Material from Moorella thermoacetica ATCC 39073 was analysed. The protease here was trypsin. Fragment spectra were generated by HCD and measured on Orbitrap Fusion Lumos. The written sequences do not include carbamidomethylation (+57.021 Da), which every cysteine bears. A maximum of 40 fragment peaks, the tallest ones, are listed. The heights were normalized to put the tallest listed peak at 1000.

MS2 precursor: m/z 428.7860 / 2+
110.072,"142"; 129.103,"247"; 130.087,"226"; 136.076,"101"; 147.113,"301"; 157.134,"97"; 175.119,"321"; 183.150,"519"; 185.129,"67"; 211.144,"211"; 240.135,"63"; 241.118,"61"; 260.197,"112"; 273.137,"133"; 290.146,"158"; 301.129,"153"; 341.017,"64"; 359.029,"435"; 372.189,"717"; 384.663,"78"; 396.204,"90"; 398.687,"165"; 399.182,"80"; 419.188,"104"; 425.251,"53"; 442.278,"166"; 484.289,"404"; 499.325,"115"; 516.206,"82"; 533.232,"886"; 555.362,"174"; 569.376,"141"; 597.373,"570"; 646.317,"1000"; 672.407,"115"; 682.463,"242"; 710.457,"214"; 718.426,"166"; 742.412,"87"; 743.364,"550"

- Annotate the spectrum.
  y1-18 (129.103); y1-17 (130.087); y1 (147.113); y2 (260.197); b4 (484.289); a5 (569.376); b5 (597.373); a6 (682.463); b6 (710.457)

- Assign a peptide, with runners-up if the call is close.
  {"RVVELIK": "probable, 90%"}

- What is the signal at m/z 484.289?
  m/z: 484.289 | Ion: b4 | Description: the first 4 residues (RVVE), charge 1+

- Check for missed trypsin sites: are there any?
  1 (after R1).